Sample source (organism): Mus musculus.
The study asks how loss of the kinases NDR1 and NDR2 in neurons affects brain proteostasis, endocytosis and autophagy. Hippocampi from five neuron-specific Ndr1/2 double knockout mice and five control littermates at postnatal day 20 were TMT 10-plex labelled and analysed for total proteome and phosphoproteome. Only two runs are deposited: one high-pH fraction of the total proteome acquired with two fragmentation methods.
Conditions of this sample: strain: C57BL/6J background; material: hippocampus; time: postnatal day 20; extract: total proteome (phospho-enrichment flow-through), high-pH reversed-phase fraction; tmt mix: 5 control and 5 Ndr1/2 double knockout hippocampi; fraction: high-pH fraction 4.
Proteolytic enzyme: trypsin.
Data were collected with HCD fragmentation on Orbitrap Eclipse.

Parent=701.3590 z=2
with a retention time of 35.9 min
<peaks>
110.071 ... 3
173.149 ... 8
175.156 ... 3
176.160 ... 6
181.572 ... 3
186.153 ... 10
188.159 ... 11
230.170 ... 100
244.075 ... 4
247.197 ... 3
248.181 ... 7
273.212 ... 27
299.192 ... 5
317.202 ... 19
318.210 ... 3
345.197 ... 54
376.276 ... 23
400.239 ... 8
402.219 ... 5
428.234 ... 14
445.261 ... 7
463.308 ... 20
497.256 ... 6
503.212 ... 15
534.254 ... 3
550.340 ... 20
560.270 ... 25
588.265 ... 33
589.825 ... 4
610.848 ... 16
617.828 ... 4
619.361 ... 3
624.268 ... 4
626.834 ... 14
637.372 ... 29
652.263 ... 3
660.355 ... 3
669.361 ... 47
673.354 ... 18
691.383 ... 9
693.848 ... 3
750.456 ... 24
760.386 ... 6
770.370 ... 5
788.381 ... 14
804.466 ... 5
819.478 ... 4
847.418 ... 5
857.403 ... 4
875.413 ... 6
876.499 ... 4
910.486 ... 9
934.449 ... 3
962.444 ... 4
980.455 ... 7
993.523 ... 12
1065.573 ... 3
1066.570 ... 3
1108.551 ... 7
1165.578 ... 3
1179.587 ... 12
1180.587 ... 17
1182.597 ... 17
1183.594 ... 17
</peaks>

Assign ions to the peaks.
376.276: y1 +K[TMT6plex]
463.308: y2 +S
550.340: y3 +S
637.372: y4 +S
750.456: y5 +L
910.486: y6 +C[Carbamidomethyl]
345.197: b1 +[TMT6plex]-D
652.263: b3 +M[Oxidation]C[Carbamidomethyl]
619.361: y4-H2O
993.523: y7-CH4SO
428.234: b2-CH4SO
588.265: b3-CH4SO
788.381: b5-CH4SO
875.413: b6-CH4SO
962.444: b7-CH4SO
317.202: a1
624.268: a3
669.361: precursor-CH4SO++
230.170: whole tag

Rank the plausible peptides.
{"[TMT6plex]-DM[Oxidation]C[Carbamidomethyl]LSSSK[TMT6plex]": 0.99}

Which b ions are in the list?
b1 and b3.

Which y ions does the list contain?
y1, y2, y3, y4, y5 and y6.

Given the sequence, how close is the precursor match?
-0.8 ppm, based on a calculated m/z of 701.3595.

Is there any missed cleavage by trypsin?
The peptide contains none.